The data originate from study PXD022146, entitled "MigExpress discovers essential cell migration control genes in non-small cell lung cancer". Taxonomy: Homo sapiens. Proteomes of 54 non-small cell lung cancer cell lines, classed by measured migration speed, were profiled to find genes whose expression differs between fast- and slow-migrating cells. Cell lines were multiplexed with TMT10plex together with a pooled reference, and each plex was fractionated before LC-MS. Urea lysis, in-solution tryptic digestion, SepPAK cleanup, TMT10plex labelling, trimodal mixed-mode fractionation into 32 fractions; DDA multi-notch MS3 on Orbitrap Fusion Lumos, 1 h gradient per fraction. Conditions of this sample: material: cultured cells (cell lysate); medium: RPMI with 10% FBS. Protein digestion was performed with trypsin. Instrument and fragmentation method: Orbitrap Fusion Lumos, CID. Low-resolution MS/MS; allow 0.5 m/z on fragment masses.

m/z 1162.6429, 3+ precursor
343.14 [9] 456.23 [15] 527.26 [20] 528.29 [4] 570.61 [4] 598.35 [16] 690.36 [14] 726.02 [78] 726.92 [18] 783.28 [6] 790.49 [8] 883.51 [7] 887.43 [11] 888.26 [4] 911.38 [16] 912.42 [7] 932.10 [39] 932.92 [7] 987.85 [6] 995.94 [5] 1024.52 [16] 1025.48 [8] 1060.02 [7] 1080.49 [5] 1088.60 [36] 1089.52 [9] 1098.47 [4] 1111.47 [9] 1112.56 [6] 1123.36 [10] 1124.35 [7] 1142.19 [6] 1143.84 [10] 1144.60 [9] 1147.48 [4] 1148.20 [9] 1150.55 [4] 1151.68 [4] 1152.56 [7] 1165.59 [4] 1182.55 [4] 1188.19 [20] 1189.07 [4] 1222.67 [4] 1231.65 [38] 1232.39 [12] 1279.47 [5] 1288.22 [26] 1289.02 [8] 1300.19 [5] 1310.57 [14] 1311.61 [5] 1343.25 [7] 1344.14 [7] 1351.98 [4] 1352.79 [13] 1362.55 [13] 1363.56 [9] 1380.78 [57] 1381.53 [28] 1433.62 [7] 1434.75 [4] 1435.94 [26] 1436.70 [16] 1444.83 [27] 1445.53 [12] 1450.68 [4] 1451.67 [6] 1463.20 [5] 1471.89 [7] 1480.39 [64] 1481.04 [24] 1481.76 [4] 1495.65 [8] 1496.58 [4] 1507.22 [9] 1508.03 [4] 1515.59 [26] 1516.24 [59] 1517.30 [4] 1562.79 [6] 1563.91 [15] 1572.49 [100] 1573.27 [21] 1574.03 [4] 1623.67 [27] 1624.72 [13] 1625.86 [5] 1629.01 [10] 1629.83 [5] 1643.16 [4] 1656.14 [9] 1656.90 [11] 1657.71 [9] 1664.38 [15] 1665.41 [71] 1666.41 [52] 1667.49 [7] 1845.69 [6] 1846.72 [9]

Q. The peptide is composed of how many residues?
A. Peptide length = 33 residues.

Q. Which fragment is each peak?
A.
343.14 → b1+
456.23 → b2+
527.26 → b3+
528.29 → b3+ isotope
598.35 → b4+
690.36 → y13++
726.02 → y14++ or y22+++
783.28 → b6+
887.43 → y8+
888.26 → y8+ isotope
911.38 → b7+
912.42 → b7+ isotope
932.10 → y18++
995.94 → y19++
1024.52 → b8+
1060.02 → y21++
1088.60 → y22++
1111.47 → b9+
1112.56 → b9+ isotope
1152.56 → y23++
1165.59 → b10-NH3+
1182.55 → b10+
1188.19 → y24++
1231.65 → y25++
1288.22 → y26++
1300.19 → b25++
1310.57 → b11+
1311.61 → b11+ isotope
1380.78 → y28++
1433.62 → y14-NH3+
1444.83 → y29++
1450.68 → y14+
1480.39 → y30++
1495.65 → b14+
1496.58 → b14+ isotope
1516.24 → y31++
1562.79 → y15-NH3+
1572.49 → y32++
1623.67 → b15+
1624.72 → b15+ isotope
1656.14 → b32++

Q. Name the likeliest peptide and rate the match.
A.
1. (+229.16)-ILAAQGQLSAQGGAQPSVEAPAAPRPTATQLTR 99%

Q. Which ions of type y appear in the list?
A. y8, y13, y14, y18, y19, y21, y22, y23, y24, y25, y26, y28, y29, y30, y31 and y32.

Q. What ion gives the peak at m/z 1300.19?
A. m/z 1300.19 is b25++: the first 25 residues (ILAAQGQLSAQGGAQPSVEAPAAPR), charge 2+.